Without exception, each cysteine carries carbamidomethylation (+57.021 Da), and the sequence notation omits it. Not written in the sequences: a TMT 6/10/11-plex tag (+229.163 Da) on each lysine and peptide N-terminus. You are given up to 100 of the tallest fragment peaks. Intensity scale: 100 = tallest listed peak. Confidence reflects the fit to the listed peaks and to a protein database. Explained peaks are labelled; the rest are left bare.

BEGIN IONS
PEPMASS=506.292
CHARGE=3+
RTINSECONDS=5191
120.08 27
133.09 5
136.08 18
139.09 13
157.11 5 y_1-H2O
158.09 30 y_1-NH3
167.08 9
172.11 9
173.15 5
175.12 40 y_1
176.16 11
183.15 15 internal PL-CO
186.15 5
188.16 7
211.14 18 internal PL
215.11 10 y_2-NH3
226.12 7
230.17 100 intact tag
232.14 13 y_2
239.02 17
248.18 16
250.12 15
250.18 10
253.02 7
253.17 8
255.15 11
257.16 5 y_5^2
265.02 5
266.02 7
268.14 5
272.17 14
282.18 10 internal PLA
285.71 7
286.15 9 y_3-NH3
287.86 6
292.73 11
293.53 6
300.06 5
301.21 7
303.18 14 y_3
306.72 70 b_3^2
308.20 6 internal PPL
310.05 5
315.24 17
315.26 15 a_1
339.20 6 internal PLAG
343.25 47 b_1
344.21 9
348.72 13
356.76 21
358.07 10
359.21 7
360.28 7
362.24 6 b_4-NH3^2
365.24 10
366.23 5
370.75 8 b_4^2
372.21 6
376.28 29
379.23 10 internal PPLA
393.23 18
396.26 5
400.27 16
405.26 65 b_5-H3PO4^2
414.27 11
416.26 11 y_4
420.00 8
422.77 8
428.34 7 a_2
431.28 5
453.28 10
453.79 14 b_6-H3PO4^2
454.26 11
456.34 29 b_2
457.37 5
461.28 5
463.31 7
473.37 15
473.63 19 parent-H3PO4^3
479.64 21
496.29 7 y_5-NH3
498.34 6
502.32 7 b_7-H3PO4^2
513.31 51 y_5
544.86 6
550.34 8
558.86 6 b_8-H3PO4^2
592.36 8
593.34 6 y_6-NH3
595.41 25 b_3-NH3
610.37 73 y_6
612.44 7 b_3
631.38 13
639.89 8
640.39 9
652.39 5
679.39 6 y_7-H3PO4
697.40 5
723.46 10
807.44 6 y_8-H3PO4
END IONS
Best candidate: LLRQS[+79.9663]PPLAGR
Assignment confidence: high
Calculated mass: 1515.8490 Da; Explained intensity: 55%; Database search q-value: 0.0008; Residues the ladder does not order: none

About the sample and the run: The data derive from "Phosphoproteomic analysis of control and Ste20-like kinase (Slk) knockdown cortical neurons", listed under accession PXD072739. The sample originates from Mus musculus. Cleaved with trypsin. Mass spectrometer Q Exactive, fragmentation HCD.